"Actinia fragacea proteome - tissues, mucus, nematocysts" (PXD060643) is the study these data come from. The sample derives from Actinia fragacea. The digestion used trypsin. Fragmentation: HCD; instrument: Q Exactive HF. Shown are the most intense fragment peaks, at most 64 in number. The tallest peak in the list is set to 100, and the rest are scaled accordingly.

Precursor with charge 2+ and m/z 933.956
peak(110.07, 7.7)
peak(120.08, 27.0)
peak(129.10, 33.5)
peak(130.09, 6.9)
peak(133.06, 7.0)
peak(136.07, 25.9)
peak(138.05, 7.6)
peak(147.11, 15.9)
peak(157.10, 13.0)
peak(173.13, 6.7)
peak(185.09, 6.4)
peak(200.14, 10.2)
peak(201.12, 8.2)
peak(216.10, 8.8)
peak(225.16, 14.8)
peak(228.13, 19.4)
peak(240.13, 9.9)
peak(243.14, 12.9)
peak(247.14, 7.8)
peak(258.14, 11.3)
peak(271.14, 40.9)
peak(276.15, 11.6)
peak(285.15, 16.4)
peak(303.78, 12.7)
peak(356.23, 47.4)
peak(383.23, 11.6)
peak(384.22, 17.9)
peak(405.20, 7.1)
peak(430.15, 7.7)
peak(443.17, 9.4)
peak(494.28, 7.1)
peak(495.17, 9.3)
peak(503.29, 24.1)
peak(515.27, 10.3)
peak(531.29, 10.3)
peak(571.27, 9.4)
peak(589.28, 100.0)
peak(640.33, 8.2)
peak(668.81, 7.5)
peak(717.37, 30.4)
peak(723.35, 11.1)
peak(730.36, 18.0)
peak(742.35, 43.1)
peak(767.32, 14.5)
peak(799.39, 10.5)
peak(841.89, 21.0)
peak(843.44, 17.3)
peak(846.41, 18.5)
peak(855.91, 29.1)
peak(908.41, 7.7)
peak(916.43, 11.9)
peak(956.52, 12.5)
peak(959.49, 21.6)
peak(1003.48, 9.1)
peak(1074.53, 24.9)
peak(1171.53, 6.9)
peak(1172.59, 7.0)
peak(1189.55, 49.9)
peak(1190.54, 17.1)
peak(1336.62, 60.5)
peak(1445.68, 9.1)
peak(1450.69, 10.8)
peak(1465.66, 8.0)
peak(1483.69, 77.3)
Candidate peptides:
  GVGGIFFDDLEKPSEEK (99%)
Formula: C84H127N19O29
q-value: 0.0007
Source protein: coproporphyrinogen oxidase (LOC116291989, A0A6P8HGW6)
Residues: 250-266
Fragment annotation: 147.11 is y1+; 276.15 is y2+; 405.20 is y3+; 589.28 is y5+; 717.37 is y6+; 846.41 is y7+; 959.49 is y8+; 1074.53 is y9+; 1189.55 is y10+; 1336.62 is y11+; 668.81 is y11++; 1483.69 is y12+; 742.35 is y12++; 855.91 is y15++; 157.10 is b2+; 271.14 is b4+; 384.22 is b5+; 531.29 is b6+; 908.41 is b9+; 130.09 is y1-NH3+; 258.14 is y2-H2O+; 571.27 is y5-H2O+; 1171.53 is y10-H2O+; 1465.66 is y12-H2O+; 1003.48 is b10-H2O+; 1445.68 is b14-NH3+; 723.35 is b14-NH3++; 129.10 is a2+; 243.14 is a4+; 356.23 is a5+; 503.29 is a6+; 185.09 is int(PS); 228.13 is int(GGI); 443.17 is int(PSEE); 120.08 is F immonium